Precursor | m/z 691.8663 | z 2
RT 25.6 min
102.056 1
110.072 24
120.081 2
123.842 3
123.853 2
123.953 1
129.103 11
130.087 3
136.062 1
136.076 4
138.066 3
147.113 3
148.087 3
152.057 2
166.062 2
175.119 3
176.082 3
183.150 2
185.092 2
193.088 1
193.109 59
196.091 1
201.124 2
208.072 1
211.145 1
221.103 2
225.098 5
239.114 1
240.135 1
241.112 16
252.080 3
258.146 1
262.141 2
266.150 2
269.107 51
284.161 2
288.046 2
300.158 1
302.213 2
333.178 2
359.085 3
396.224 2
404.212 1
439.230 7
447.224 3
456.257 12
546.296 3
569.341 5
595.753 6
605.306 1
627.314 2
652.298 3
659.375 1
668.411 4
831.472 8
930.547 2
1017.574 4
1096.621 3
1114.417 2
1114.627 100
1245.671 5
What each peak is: {"y1": 175.119, "y4": 456.257, "y5": 569.341, "y6": 668.411, "y7": 831.472, "y8": 930.547, "y9": 1017.574, "y10": 1114.627, "y11": 1245.671, "b2": 269.107, "y4-NH3": 439.230, "y10-H2O": 1096.621, "a2": 241.112, "internal-LP-CO": 183.150, "internal-PS": 185.092, "internal-LP": 211.145, "internal-PSV-H2O": 266.150, "internal-PSV": 284.161, "internal-PSVY": 447.224, "internal-PSVYV": 546.296, "internal-PSVYVL": 659.375, "imm H": 110.072, "imm Y": 136.076}
Match: HMPSVYVLPPSR [99%]
PTMs: none; Theoretical neutral mass: 1381.7176 Da; Bond coverage: 9 of 11; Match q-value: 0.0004; Precursor neutral mass: 1381.718 Da

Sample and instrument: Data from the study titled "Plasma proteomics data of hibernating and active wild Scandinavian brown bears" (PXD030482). The sample was taken from Ursus arctos arctos. Sample conditions: material: blood plasma (EDTA); extract: 50K MWCO filter permeate. The digesting enzyme was trypsin. MS instrument: Q Exactive HF | fragmentation: HCD.